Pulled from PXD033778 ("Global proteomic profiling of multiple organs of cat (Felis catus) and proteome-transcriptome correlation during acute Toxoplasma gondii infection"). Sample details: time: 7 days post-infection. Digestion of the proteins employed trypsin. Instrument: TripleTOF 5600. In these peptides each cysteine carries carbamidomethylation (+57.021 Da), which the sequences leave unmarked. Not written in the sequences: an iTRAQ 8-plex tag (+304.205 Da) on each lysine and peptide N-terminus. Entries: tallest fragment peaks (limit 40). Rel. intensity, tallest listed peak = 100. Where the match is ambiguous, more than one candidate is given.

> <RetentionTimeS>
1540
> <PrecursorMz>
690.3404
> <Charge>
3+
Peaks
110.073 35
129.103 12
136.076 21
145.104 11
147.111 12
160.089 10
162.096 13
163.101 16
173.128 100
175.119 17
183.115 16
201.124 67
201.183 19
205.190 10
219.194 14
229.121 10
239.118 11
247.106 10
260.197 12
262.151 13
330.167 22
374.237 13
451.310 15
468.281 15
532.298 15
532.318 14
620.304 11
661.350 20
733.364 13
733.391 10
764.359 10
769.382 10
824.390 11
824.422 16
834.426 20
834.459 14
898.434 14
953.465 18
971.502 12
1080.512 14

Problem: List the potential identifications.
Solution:
1. YGEDEVTHTLQTESR (99%)

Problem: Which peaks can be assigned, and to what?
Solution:
110.073 → immonium H
330.167 → int(EVT)
136.076 → immonium Y
834.426 → y7
953.465 → y8-18
175.119 → y1
468.281 → b1
1080.512 → b7-18
898.434 → b5
262.151 → y2
971.502 → y8
620.304 → y5
764.359 → y13-17^2
769.382 → b4
733.391 → y6

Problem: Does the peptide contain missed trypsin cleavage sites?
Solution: No site was missed.

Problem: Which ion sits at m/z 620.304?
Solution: At m/z 620.304: y5, corresponding to the last 5 residues (QTESR), charge 1+.